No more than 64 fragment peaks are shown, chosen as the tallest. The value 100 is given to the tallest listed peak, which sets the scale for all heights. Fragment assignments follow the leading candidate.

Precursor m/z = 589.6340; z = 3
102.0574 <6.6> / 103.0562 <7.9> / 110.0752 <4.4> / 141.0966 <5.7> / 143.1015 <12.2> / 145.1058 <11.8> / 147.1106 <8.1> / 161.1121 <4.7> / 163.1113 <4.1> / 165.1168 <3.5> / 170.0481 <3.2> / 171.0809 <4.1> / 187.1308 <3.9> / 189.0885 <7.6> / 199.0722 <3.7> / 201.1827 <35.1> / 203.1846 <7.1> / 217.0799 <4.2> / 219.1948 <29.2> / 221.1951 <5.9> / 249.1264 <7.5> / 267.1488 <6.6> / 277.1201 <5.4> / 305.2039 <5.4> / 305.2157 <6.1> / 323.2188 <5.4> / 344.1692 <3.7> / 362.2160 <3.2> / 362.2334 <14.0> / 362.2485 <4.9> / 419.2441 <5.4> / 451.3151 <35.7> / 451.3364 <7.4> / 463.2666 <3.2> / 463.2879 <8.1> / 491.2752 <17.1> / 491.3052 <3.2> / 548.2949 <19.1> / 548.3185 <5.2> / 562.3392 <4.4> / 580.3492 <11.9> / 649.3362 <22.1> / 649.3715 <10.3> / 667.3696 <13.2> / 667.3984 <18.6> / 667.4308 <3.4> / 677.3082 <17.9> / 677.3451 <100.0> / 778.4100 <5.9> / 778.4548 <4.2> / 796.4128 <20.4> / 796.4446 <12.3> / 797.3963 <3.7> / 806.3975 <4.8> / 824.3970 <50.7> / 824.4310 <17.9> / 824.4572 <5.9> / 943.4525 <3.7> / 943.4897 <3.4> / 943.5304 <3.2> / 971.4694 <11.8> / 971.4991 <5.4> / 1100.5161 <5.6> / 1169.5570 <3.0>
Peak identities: {"451.3151": "y1 +K(itraq8)", "580.3492": "y2 +E", "667.3984": "y3 +S", "796.4446": "y4 +E", "943.4897": "y5 +F", "362.2334": "b1 +(itraq8)-G", "491.2752": "b2 +E", "548.2949": "b3 +G", "677.3451": "b4 +E", "824.3970": "b5 +F", "971.4694": "b6 +F", "1100.5161": "b7 +E", "562.3392": "y2-H2O", "649.3715": "y3-H2O", "778.4100": "y4-H2O", "806.3975": "b5-H2O", "1169.5570": "b8-H2O", "463.2879": "a2", "796.4128": "a5", "199.0722": "int. ES-H2O", "217.0799": "int. ES"}
Candidates, best first:
1. (itraq8)-GEGEFFESEK(itraq8)	99%
Molecular formula: C65[13C]14H119N17[15N]2O26; Calculated mass: 1765.8984 Da; Matched intensity: 52%; Bond coverage: 9 of 9; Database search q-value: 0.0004; Observed mass: 1765.880 Da; Stretches of unproven order: none

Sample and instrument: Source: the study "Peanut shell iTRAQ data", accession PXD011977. The origin of the sample is Arachis hypogaea. Experimental condition: run type: fraction series; material: shell; extract: high-pH reversed-phase peptide fraction; itraq channels: mixed treatment conditions. The digestion used trypsin. MS/MS acquired on TripleTOF 5600.